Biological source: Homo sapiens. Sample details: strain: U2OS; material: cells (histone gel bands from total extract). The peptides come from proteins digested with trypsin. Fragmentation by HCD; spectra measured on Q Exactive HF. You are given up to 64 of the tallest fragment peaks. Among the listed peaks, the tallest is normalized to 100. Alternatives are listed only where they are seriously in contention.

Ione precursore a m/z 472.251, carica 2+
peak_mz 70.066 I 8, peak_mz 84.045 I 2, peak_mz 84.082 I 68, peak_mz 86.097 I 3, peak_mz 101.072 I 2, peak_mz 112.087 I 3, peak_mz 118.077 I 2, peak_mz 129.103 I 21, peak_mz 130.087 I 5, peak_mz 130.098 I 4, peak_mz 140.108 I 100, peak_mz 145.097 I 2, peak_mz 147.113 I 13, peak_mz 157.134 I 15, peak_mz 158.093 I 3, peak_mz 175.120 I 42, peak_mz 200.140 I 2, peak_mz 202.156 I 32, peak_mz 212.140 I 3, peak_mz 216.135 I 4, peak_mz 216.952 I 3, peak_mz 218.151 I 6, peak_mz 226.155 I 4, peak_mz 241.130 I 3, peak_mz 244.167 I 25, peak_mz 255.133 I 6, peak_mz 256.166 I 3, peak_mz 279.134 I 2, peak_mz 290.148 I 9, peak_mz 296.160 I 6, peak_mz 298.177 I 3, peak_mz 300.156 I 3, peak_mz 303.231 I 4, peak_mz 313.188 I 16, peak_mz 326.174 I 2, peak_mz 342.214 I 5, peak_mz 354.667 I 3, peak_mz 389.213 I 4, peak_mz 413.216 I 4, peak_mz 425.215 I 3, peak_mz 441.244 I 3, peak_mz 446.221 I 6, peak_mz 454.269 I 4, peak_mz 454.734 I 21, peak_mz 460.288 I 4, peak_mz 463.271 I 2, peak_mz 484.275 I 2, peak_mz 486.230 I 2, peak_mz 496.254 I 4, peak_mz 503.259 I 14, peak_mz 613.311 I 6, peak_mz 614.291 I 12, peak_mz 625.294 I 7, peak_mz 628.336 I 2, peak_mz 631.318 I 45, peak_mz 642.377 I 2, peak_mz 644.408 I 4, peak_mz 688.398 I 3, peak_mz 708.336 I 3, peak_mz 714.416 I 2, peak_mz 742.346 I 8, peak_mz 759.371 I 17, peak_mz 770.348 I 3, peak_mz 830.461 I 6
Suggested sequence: K[+56.0262]QQNVDR, probability 90%
Modifications: propionylation on K1; Elemental formula: C38H66N14O14; Theoretical neutral mass: 942.4883 Da; Protein's organism: Homo sapiens
Ions assigned:
84.045 → immonium Q-NH3
101.072 → immonium Q
112.087 → immonium R-NH3
157.134 → a1
158.093 → y1-NH3
175.120 → y1
290.148 → y2
296.160 → b2-NH3
313.188 → b2
389.213 → y3
441.244 → b3
486.230 → y4-NH3
503.259 → y4
613.311 → y5-H2O
614.291 → y5-NH3
631.318 → y5
742.346 → y6-NH3
759.371 → y6